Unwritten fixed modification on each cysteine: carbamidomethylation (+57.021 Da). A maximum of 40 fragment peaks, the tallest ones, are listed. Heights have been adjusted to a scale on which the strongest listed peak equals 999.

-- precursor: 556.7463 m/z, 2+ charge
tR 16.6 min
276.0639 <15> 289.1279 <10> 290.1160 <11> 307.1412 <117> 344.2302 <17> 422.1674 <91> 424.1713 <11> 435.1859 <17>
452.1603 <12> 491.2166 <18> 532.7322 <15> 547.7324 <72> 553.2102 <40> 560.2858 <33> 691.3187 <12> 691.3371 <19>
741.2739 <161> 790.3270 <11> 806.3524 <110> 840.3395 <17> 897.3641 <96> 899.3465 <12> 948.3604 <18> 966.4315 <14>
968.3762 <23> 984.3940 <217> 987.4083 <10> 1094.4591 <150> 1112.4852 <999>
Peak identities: 307.14: y2+ +CK, 422.17: y3+ +D, 553.21: y4+ +M, 741.27: y6+ +GM, 840.34: y7+ +V, 897.36: y8+ +G, 984.39: y9+ +S, 560.29: b6+, 691.32: b7+ +M, 806.35: b8+ +D, 290.12: y2-NH3+, 1112.49: p+, 276.06: int DC
Proposed peptide: KSGVGMMDCK
Certainty: very strong
Close rivals: none close
Elemental formula: C43H77N13O15S3
Theoretical neutral mass: 1111.4824 Da
Mass error: -3.9 ppm
Share of listed intensity explained: 82%
Bond coverage: 7 of 9
Organism: Caulobacter vibrioides
Specificity: one end was not made by the enzyme
Order not fixed by the main ion series: G5-M6, C9-K10

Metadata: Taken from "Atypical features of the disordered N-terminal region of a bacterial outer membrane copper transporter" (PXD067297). Sample organism: Caulobacter vibrioides NA1000. Sample conditions: strain: NA1000; medium: PYE. Digestion enzyme: trypsin. The mass spectrometer was timsTOF Pro.